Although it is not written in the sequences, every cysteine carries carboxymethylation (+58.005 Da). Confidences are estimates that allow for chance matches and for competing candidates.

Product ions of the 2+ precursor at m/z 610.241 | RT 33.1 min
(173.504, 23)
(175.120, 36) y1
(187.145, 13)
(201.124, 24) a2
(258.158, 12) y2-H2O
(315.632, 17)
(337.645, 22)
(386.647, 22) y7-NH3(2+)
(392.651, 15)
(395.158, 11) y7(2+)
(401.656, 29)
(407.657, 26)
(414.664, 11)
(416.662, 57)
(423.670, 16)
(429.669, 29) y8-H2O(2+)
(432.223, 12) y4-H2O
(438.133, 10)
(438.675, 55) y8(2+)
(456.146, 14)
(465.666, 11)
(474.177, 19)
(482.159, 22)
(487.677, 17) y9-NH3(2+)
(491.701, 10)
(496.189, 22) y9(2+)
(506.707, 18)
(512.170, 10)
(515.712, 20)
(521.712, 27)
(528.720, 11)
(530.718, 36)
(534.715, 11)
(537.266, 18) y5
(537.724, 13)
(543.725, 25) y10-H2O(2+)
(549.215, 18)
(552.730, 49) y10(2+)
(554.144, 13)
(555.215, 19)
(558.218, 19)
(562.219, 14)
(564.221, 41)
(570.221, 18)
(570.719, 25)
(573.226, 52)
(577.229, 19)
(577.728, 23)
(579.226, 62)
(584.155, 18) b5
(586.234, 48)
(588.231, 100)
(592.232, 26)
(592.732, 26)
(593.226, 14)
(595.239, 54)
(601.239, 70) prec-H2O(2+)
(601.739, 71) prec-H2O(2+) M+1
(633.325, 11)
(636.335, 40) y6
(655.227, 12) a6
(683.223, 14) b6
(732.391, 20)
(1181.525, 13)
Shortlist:
1) DLDSDVSSSTR with a calcium ion in place of two protons (+37.947 Da) (unlocalised) (confidence 90%)
From protein: Paramyosin (MEDL_24660, A0A8S3RM96); Taxon: Mytilus edulis

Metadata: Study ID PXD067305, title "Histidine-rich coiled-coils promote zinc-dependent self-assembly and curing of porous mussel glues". Sample source (organism): Mytilus edulis. Digestion of the proteins employed trypsin. Recorded on Orbitrap Fusion.